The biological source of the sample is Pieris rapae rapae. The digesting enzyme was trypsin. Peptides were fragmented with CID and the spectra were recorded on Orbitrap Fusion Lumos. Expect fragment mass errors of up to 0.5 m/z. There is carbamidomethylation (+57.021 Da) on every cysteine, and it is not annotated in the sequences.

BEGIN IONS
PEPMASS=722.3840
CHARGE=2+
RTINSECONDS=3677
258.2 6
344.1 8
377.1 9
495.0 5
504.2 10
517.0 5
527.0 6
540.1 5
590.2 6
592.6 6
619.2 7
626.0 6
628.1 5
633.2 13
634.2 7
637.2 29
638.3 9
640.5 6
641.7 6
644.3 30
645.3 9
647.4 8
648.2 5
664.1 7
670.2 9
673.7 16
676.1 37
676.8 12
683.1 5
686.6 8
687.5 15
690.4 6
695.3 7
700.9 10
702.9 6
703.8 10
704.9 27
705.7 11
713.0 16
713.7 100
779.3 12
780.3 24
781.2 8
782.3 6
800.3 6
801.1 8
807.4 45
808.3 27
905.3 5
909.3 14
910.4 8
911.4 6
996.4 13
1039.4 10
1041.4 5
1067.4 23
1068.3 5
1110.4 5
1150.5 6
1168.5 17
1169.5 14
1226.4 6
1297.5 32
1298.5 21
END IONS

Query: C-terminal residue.
Lysine [K].

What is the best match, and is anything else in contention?
1) RFVLQYPYTEK [99%]

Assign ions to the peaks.
precursor-H2O 2+ 713.7, b6 807.4, b10 1297.5, b5 644.3, y5 637.2, b6 isotope 808.3, b8 1067.4, b10 isotope 1298.5, b9 1168.5, b9 isotope 1169.5, y3 377.1, b5 isotope 645.3, y5 isotope 638.3, y5-H2O 619.2, y6 800.3, b9-H2O 1150.5, b8 isotope 1068.3, y8 1041.4, y4 540.1

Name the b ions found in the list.
b5, b6, b8, b9 and b10.

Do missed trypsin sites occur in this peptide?
After R1; 1 in total.